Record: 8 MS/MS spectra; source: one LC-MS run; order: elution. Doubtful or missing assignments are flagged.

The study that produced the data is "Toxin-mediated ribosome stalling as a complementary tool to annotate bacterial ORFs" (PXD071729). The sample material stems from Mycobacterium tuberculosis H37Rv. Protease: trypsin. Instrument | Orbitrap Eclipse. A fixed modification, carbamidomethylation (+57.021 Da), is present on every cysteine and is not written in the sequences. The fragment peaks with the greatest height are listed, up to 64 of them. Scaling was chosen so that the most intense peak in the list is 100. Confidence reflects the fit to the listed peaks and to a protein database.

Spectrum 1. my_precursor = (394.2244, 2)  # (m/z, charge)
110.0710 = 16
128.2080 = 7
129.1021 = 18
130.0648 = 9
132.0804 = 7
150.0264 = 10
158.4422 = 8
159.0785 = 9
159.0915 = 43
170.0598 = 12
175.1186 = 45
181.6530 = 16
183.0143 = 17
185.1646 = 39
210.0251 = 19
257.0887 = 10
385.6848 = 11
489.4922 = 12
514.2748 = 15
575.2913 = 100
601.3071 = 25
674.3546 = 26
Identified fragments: none
Best match: no peptide assigned
Measured neutral mass: 786.434 Da

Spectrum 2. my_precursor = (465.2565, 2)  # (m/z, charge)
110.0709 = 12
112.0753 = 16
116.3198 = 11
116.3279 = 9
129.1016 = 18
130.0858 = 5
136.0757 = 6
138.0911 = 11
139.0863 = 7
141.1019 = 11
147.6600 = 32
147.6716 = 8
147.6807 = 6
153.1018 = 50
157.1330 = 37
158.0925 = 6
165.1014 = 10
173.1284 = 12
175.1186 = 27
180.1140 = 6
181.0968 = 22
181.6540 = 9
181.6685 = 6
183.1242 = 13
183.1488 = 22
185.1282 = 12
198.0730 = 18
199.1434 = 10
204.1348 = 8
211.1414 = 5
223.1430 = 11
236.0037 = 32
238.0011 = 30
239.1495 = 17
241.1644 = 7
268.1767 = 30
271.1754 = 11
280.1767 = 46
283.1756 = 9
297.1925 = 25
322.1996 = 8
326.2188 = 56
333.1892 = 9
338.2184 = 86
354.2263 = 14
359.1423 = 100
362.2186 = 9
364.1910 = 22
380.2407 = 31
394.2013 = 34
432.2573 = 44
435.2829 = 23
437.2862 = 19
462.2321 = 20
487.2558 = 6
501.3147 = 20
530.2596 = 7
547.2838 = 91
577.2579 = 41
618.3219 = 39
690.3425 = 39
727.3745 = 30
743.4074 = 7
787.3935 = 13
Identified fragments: none
Best match: no confident match
Measured neutral mass: 928.498 Da

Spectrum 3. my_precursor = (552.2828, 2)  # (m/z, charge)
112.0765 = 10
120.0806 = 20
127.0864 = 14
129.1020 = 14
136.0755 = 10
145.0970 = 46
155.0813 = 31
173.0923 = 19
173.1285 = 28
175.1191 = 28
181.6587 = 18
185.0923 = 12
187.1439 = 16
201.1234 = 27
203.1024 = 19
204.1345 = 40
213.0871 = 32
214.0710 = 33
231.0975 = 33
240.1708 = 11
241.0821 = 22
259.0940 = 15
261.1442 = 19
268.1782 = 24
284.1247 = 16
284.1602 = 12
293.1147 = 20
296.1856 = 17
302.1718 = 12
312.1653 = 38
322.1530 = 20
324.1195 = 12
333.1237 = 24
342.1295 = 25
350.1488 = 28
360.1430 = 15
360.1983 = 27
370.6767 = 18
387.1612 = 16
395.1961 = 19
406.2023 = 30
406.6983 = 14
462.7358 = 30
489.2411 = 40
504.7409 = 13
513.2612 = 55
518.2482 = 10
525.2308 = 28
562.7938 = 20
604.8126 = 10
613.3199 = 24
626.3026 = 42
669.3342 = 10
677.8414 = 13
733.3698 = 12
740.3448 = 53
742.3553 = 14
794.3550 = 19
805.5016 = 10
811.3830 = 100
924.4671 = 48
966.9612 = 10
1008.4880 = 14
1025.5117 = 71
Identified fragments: none
Best match: unidentified
Measured neutral mass: 1102.551 Da
Some peaks fit a peptide that may have been co-isolated: ATEETVTLANHEANR (3+), giving b2 173.09, y1 175.12, y3 360.20, y4 489.24, y5 626.30, y6 740.34, y7 811.38, y8 924.47, y9 1025.51

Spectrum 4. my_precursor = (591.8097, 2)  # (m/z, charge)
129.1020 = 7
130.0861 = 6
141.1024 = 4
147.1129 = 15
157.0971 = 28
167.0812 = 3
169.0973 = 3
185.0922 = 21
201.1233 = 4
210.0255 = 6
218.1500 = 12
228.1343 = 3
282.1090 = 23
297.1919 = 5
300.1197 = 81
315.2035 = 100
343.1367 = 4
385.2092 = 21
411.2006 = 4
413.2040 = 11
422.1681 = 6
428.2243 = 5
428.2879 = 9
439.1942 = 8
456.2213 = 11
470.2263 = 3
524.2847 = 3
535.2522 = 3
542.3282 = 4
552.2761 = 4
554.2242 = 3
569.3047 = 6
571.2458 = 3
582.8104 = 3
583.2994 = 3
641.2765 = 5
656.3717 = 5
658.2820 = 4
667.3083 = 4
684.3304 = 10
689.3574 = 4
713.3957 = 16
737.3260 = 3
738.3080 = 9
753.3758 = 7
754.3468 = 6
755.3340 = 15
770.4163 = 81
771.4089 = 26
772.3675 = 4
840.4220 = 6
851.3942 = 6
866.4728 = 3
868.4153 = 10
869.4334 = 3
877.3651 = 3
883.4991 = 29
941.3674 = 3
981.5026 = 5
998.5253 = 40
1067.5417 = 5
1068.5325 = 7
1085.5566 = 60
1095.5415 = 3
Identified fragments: none
Best match: none found
Measured neutral mass: 1181.605 Da

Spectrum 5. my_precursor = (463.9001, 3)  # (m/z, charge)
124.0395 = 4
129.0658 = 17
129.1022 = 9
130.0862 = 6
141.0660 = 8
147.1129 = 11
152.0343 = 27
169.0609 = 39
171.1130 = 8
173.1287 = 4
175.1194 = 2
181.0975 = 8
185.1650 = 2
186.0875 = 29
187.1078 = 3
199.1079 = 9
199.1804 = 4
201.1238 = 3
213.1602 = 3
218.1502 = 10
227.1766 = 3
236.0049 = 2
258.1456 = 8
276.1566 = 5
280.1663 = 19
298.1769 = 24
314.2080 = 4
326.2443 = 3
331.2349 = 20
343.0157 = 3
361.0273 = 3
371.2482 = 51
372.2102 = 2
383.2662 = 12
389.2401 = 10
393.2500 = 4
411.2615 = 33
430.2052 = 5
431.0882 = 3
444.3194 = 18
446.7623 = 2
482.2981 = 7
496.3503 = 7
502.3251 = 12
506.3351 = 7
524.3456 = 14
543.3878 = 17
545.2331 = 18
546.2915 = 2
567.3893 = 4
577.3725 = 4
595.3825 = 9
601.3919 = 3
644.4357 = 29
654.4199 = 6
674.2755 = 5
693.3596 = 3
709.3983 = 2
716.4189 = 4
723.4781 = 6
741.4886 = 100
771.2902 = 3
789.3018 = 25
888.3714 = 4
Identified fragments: {"147.11": "y1", "276.16": "y2", "389.24": "y3", "502.33": "y4", "601.39": "y5", "716.42": "y6", "430.21": "b4", "545.23": "b5", "674.28": "b6", "789.30": "b7", "888.37": "b8", "129.10": "y1-18", "130.09": "y1-17", "258.15": "y2-18", "372.21": "y3-17", "771.29": "b7-18"}
Best match: GRTDDEDVLLEK, probability 0.99
Elemental formula: C57H96N16O24; Cleavages seen: 8 of 11; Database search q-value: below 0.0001; Measured neutral mass: 1388.678 Da
Probable second peptide in the scan: GQPTVILAK (2+), giving b2 186.09, y2 218.15, y3 331.23, y4 444.32, y5 543.39, y6 644.44, y7 741.49

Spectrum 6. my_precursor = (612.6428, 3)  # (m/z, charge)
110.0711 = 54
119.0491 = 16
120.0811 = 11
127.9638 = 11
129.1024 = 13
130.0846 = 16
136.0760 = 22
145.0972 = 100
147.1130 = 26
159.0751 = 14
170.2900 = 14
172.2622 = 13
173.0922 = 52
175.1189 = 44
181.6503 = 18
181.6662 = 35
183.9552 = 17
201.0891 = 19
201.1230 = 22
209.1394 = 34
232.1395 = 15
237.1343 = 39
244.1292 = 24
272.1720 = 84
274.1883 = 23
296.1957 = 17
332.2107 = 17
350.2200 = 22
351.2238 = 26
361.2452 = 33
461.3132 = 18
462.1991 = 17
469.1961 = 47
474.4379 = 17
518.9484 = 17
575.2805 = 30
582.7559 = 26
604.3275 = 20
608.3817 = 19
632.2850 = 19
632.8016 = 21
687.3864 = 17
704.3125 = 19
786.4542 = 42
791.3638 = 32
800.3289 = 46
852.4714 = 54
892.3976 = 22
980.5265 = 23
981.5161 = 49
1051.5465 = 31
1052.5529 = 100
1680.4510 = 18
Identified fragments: {"147.11": "y1", "786.45": "y8", "237.13": "b2", "800.33": "b7", "469.20": "b8^2", "582.76": "b11^2", "632.29": "b12^2", "129.10": "y1-18", "130.08": "y1-17", "209.14": "a2", "296.20": "internal VPV", "110.07": "Imm-H"}
Best match: HVM(ox)SDVDHIGGVPVVMK, probability 0.90
Elemental formula: C79H130N22O24S2; Cleavages seen: 7 of 16; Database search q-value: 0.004; Measured neutral mass: 1834.907 Da

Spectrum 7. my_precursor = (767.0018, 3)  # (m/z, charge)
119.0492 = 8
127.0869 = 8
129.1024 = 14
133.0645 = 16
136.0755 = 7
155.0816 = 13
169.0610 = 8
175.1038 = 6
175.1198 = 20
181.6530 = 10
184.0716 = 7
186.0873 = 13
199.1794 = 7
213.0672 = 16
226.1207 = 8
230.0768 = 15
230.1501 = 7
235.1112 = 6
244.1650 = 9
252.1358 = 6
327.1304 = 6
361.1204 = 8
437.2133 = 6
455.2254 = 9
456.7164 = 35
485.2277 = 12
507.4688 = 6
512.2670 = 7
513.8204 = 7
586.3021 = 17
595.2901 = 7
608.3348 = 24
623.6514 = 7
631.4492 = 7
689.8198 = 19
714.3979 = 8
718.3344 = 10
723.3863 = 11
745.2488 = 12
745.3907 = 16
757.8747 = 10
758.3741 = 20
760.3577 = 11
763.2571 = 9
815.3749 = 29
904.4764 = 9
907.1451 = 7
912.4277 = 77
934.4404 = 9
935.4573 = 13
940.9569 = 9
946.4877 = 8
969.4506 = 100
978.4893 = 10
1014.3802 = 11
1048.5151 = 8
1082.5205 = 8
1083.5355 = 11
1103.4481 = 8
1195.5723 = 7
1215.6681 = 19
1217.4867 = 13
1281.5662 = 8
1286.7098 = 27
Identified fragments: {"175.12": "y1", "586.30": "y4", "815.37": "y7", "912.43": "y8", "456.72": "y8^2", "969.45": "y9", "485.23": "y9^2", "1082.52": "y10", "230.08": "b2", "361.12": "b3", "763.26": "b7", "1103.45": "b11", "1217.49": "b12", "760.36": "y15-17^2", "745.25": "b7-18", "1014.38": "b10-18", "127.09": "internal GP-28", "155.08": "internal GP", "186.09": "internal AN", "327.13": "internal PGGD", "455.23": "internal PATAN", "136.08": "Imm-Y"}
Best match: NDMDGTEPATANIGPGGDFTYR, probability 0.90
Elemental formula: C96H143N27O37S; Cleavages seen: 10 of 21; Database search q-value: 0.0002; Measured neutral mass: 2297.984 Da

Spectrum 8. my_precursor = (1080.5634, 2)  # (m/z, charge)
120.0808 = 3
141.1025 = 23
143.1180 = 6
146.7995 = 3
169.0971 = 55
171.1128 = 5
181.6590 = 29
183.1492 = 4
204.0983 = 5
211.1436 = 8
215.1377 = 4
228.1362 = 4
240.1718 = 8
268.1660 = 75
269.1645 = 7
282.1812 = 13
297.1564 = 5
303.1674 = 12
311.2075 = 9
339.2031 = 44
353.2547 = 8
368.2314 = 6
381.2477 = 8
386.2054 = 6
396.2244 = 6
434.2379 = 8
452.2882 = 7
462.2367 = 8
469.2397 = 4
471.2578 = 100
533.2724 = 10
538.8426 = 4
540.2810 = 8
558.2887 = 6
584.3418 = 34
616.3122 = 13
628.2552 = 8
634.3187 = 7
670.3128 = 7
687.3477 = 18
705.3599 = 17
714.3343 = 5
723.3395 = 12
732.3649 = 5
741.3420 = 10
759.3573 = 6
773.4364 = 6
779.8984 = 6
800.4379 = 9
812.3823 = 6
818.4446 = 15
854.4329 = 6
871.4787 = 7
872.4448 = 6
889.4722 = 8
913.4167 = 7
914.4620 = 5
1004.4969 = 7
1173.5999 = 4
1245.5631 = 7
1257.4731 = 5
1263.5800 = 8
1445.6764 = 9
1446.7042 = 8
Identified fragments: {"204.10": "y3", "303.17": "y4", "471.26": "y6", "584.34": "y7", "462.24": "b5", "533.27": "b6", "634.32": "b7", "705.36": "b8", "818.44": "b9", "889.47": "b10", "1004.50": "b11", "1263.58": "b14", "616.31": "b7-18", "687.35": "b8-18", "800.44": "b9-18", "871.48": "b10-18", "1245.56": "b14-18", "1445.68": "b16-18", "434.24": "a5", "228.14": "internal GGL", "268.17": "internal PAV", "282.18": "internal LPA", "339.20": "internal PAVA", "381.25": "internal LPAV", "396.22": "internal PAVAG", "120.08": "Imm-F"}
Best match: FSGGLATAIADGDSVTILPAVAGG, probability 0.99
Elemental formula: C95H154N24O33; Cleavages seen: 12 of 23; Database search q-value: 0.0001; Measured neutral mass: 2159.112 Da